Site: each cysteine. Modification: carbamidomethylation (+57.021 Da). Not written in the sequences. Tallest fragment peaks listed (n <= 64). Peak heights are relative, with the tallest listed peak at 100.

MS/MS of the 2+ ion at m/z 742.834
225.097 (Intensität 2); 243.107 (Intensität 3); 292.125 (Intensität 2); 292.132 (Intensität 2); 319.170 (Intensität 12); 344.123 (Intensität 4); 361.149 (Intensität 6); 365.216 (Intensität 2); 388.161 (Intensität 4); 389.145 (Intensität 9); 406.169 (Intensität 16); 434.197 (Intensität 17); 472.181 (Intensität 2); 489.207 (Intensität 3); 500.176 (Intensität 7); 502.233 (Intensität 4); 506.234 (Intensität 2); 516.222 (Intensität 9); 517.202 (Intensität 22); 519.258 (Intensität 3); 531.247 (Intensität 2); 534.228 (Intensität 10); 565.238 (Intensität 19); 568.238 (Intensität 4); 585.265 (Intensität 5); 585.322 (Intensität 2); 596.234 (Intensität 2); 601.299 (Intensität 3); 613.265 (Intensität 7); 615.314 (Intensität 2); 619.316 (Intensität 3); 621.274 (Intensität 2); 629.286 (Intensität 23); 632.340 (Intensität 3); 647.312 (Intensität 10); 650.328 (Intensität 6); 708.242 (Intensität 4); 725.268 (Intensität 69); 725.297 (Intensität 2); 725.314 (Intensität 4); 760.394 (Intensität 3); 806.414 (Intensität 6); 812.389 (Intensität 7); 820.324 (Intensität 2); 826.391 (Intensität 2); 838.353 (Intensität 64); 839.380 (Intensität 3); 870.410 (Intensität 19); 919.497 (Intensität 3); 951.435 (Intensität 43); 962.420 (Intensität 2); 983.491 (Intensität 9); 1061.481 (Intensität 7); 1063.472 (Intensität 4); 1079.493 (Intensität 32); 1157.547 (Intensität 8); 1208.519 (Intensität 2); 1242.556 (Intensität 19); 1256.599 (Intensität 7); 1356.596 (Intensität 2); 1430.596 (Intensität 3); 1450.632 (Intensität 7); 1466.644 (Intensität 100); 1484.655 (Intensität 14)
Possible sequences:
#1 QNYQLLCMDGSR: 99%
Mods: only the fixed ones
Chemical formula: C60H97N19O21S2
Bonds covered: 9 of 11
Observed mass: 1483.653 Da
Interpreted peaks:
225.097 (Intensität 2) [b2-H2O]; 243.107 (Intensität 3) [b2]; 292.125 (Intensität 2) [unassigned]; 292.132 (Intensität 2) [unassigned]; 319.170 (Intensität 12) [y3]; 344.123 (Intensität 4) [unassigned]; 361.149 (Intensität 6) [unassigned]; 365.216 (Intensität 2) [unassigned]; 388.161 (Intensität 4) [b3-H2O]; 389.145 (Intensität 9) [b3-NH3]; 406.169 (Intensität 16) [b3]; 434.197 (Intensität 17) [y4]; 472.181 (Intensität 2) [unassigned]; 489.207 (Intensität 3) [unassigned]; 500.176 (Intensität 7) [unassigned]; 502.233 (Intensität 4) [unassigned]; 506.234 (Intensität 2) [a4]; 516.222 (Intensität 9) [b4-H2O]; 517.202 (Intensität 22) [b4-NH3]; 519.258 (Intensität 3) [internal NYQL]; 531.247 (Intensität 2) [y9-H2O++]; 534.228 (Intensität 10) [b4]; 565.238 (Intensität 19) [y5]; 568.238 (Intensität 4) [unassigned]; 585.265 (Intensität 5) [unassigned]; 585.322 (Intensität 2) [unassigned]; 596.234 (Intensität 2) [unassigned]; 601.299 (Intensität 3) [unassigned]; 613.265 (Intensität 7) [y10-NH3++]; 615.314 (Intensität 2) [unassigned]; 619.316 (Intensität 3) [a5]; 621.274 (Intensität 2) [unassigned]; 629.286 (Intensität 23) [unassigned]; 632.340 (Intensität 3) [unassigned]; 647.312 (Intensität 10) [b5]; 650.328 (Intensität 6) [unassigned]; 708.242 (Intensität 4) [y6-NH3]; 725.268 (Intensität 69) [y6]; 725.297 (Intensität 2) [unassigned]; 725.314 (Intensität 4) [unassigned]; 760.394 (Intensität 3) [b6]; 806.414 (Intensität 6) [unassigned]; 812.389 (Intensität 7) [unassigned]; 820.324 (Intensität 2) [unassigned]; 826.391 (Intensität 2) [unassigned]; 838.353 (Intensität 64) [y7]; 839.380 (Intensität 3) [unassigned]; 870.410 (Intensität 19) [unassigned]; 919.497 (Intensität 3) [unassigned]; 951.435 (Intensität 43) [y8]; 962.420 (Intensität 2) [unassigned]; 983.491 (Intensität 9) [unassigned]; 1061.481 (Intensität 7) [y9-H2O]; 1063.472 (Intensität 4) [unassigned]; 1079.493 (Intensität 32) [y9]; 1157.547 (Intensität 8) [unassigned]; 1208.519 (Intensität 2) [unassigned]; 1242.556 (Intensität 19) [y10]; 1256.599 (Intensität 7) [unassigned]; 1356.596 (Intensität 2) [y11]; 1430.596 (Intensität 3) [unassigned]; 1450.632 (Intensität 7) [unassigned]; 1466.644 (Intensität 100) [unassigned]; 1484.655 (Intensität 14) [prec]

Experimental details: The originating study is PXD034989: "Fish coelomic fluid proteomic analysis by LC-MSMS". Proteins were cut into peptides with trypsin. The data come from timsTOF Pro.